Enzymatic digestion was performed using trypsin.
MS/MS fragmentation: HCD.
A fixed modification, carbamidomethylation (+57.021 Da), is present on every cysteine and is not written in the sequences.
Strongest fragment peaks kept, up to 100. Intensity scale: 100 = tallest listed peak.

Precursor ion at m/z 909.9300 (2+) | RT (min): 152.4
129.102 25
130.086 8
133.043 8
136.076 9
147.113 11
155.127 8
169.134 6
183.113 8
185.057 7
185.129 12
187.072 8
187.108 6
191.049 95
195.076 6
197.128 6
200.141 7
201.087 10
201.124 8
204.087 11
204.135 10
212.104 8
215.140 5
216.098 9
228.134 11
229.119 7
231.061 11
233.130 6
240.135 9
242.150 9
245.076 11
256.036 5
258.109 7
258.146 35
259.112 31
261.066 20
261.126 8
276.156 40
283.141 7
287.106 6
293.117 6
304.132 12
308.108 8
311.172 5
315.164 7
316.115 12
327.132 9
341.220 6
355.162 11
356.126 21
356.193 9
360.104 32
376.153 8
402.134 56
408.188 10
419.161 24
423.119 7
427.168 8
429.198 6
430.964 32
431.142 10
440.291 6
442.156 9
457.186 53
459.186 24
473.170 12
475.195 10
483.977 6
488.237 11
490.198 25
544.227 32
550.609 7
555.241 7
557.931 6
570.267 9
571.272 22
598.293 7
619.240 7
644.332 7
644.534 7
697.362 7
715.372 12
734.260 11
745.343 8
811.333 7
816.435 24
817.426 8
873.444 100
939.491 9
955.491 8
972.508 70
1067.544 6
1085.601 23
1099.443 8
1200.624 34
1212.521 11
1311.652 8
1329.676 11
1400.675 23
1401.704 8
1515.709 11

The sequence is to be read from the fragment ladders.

The neutral mass is 1817.845 Da for the 2+ precursor at m/z 909.9300.

Reading from the C-terminal end, the y series starts at water plus a proton (19.018):
y1 147.113: +128.095 = K
y2 276.156: +129.043 = E
y4 488.237: +212.081 = possibly D + P (order not shown)
y5 644.332: +156.095 = R
y6 715.372: +71.040 = A
y8 873.444: +158.072 = possibly A + S, or G + T (order not shown)
y9 972.508: +99.064 = V
y10 1085.601: +113.093 = L/I
y11 1200.624: +115.023 = D
y12 1329.676: +129.052 = E
Whole peptide (MH+) minus the last y ion: 489.18 = a gap, not read here

b-ion series, N-terminus onward, starting at 1.007 (a proton):
b1 191.049: +190.042 = M(+15.99) with the terminal +43.01
b2 304.132: +113.083 = L/I
b3 419.161: +115.029 = D
b4 490.198: +71.037 = A
b5 619.240: +129.042 = E
b6 734.260: +115.020 = D

That gives (+43.01)-M(+15.99)LDAEDLV(158.072 Da)AR(212.081 Da)EK; these steps do not settle the rest. Any L could be I.

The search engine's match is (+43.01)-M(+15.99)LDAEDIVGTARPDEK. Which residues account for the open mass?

Gap 158.072 -> GT (158.069)
Gap 212.081 -> PD (212.080)
The whole peptide comes to 1817.847 Da, against 1817.845 measured.

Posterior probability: 99%
Identified fragments: y(1)-H2O (129.10), y(1)-NH3 (130.09), y(1) (147.11), int DA (187.07), b(1) (191.05), int AE (201.09), int LD-CO (201.12), int LD (229.12), b(2)-CH4SO (240.14), int ED (245.08), y(2)-H2O (258.15), y(2) (276.16), b(2) (304.13), int DAE (316.12), b(3)-CH4SO (355.16), b(3) (419.16), int LDAE (429.20), int DAED (431.14), y(4) (488.24), b(4) (490.20), b(5)-CH4SO (555.24), b(5) (619.24), y(5) (644.33), y(6)-H2O (697.36), y(6) (715.37), b(6) (734.26), y(8) (873.44), y(9)-NH3 (955.49), y(9) (972.51), y(10) (1085.60), y(11) (1200.62), y(12)-H2O (1311.65), y(12) (1329.68)